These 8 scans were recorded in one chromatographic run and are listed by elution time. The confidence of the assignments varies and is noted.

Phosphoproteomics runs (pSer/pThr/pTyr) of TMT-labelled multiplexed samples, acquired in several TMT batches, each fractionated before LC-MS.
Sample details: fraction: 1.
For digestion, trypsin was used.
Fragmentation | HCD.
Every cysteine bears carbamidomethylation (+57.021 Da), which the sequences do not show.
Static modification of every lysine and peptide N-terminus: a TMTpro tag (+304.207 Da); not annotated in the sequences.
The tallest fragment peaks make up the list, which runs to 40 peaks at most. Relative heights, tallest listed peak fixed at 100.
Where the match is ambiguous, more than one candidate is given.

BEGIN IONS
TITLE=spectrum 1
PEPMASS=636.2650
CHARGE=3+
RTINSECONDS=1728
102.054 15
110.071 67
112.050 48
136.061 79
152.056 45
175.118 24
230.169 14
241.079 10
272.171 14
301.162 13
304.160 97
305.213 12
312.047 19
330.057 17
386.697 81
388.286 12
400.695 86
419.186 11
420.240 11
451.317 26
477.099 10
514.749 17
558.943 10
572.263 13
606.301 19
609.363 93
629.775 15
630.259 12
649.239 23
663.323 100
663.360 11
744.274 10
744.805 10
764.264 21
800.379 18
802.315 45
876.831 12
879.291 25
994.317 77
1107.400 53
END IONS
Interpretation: DGEGHLDDDDDDER, 99%
Error: -2.8 ppm
Ion assignments: 102.05: imm. E, 110.07: imm. H, 175.12: y1, 304.16: y2, 305.21: cleaved tag, 400.70: b5^2, 419.19: y3, 420.24: b1, 514.75: b7^2, 572.26: b8^2, 606.30: b3, 629.78: b9^2, 630.26: parent-H2O^3, 649.24: y5, 663.32: b4, 744.27: y13^2, 744.81: b11^2, 764.26: y6, 800.38: b5, 802.32: b12^2, 879.29: y7, 994.32: y8, 1107.40: y9

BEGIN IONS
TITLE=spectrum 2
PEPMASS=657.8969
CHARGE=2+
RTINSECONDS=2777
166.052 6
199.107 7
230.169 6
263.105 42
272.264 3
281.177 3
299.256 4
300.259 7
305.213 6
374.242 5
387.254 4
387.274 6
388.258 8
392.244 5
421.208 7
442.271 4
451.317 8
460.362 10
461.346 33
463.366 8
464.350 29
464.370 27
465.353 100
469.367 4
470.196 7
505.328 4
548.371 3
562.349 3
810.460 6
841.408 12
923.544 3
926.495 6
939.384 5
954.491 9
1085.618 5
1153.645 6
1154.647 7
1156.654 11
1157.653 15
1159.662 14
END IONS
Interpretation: SGLSSQK, 30%
Ion assignments: 305.21: cleaved tag, 392.24: b1, 451.32: y1, 562.35: b3, 923.54: y6

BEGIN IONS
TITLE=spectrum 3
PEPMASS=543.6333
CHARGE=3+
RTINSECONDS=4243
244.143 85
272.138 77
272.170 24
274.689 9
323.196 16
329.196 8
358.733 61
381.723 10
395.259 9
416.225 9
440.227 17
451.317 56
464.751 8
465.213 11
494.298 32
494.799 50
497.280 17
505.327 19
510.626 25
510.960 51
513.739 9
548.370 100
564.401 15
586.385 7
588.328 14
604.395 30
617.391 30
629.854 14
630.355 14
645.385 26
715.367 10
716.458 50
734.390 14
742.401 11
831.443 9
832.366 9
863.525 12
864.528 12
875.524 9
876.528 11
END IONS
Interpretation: no confident match

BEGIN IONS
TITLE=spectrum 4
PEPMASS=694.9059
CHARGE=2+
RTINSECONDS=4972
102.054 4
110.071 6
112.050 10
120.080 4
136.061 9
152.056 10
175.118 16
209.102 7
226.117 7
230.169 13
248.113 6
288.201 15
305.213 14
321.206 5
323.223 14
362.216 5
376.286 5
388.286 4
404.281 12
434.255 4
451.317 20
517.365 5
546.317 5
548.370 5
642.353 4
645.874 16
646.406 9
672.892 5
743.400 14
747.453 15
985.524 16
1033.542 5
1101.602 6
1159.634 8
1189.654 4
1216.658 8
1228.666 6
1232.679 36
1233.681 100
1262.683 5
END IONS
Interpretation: VLETPQEIR, 98%
Error: -1.7 ppm
Ion assignments: 102.05: imm. E, 175.12: y1, 288.20: y2, 305.21: cleaved tag, 376.29: a1, 404.28: b1, 517.37: b2, 642.35: y5, 646.41: b3, 743.40: y6, 747.45: b4, 985.52: y8, 1101.60: b7

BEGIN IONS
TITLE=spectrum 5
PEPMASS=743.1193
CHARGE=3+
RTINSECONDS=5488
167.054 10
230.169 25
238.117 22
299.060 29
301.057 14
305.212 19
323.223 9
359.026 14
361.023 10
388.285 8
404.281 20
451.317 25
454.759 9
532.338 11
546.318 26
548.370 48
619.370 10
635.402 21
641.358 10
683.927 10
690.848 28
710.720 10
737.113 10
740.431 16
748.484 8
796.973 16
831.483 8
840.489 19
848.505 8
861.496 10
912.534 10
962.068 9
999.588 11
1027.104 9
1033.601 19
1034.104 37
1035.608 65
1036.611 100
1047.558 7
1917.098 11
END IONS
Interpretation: VQSLEGEKLSPK, 99%
Error: -2.0 ppm
Ion assignments: 305.21: cleaved tag, 404.28: b1, 451.32: y1, 532.34: b2, 548.37: y2, 619.37: b3, 635.40: y3, 683.93: y7^2, 737.11: parent-H2O^3, 740.43: b8^2, 748.48: y4, 796.97: b9^2, 831.48: b10-H2O^2, 840.49: b10^2, 848.51: y10^2, 861.50: b5, 912.53: y11^2, 1047.56: b7

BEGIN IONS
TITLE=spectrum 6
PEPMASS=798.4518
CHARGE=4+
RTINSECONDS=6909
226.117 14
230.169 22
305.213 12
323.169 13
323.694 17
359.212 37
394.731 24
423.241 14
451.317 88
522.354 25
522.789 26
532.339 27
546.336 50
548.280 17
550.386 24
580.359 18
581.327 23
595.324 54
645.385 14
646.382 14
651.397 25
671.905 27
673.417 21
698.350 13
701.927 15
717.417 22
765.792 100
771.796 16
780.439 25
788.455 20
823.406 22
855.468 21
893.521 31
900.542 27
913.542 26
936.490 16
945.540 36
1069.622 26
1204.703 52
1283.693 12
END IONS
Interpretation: GAAAAAAGQAGTVPPGAPGAPPLPGM(+15.99)AIVK, 60%
Ion assignments: 226.12: internal-PGA, 305.21: cleaved tag, 323.17: internal-PPGA, 451.32: y1, 550.39: y2, 646.38: b5, 671.91: y10^2, 717.42: b6, 788.46: b7, 913.54: y17-CH4SO^2, 945.54: y17^2, 1283.69: b13-H2O

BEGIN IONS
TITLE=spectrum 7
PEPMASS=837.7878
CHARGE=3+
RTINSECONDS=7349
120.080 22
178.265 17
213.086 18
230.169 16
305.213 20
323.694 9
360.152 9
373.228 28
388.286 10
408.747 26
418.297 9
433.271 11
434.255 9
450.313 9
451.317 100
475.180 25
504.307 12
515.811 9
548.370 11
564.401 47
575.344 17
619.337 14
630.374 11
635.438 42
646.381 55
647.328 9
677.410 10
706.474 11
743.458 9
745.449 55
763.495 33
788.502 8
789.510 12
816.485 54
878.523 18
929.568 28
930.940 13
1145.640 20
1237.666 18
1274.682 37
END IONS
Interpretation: QAAAVALTDEPDFDGAALK, 99%
Error: -3.9 ppm
Ion assignments: 120.08: imm. F, 213.09: internal-PD, 305.21: cleaved tag, 360.15: internal-PDF, 433.27: b1, 451.32: y1, 475.18: internal-PDFD, 504.31: b2, 564.40: y2, 575.34: b3, 619.34: y9^2, 635.44: y3, 646.38: b4, 706.47: y4, 745.45: b5, 763.50: y5, 816.49: b6, 878.52: y6, 929.57: b7, 1145.64: b9, 1237.67: y9, 1274.68: b10

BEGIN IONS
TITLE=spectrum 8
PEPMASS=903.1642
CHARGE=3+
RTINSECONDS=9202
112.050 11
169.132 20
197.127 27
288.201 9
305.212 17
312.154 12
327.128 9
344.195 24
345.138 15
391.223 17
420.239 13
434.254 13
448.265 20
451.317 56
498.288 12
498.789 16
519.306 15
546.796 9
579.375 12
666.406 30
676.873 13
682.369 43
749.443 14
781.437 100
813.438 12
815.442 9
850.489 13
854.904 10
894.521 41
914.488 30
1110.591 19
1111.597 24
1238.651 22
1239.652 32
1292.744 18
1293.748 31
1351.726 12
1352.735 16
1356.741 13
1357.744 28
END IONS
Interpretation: DVYVITDQIPVFVTM(+15.99)SQK, 99%
Error: -3.4 ppm
Ion assignments: 169.13: internal-PV-CO, 197.13: internal-PV, 305.21: cleaved tag, 327.13: internal-TDQ-H2O, 344.20: internal-PVF, 345.14: internal-TDQ, 420.24: b1, 451.32: y1, 519.31: b2, 579.38: y2, 666.41: y3, 682.37: b3, 749.44: y4-CH4SO, 781.44: b4, 813.44: y4, 850.49: y5-CH4SO, 894.52: b5, 914.49: y5, 1110.59: b7, 1111.60: b7 M+1, 1238.65: b8, 1239.65: b8 M+1, 1292.74: y9-CH4SO, 1351.73: b9, 1352.74: b9 M+1, 1356.74: y9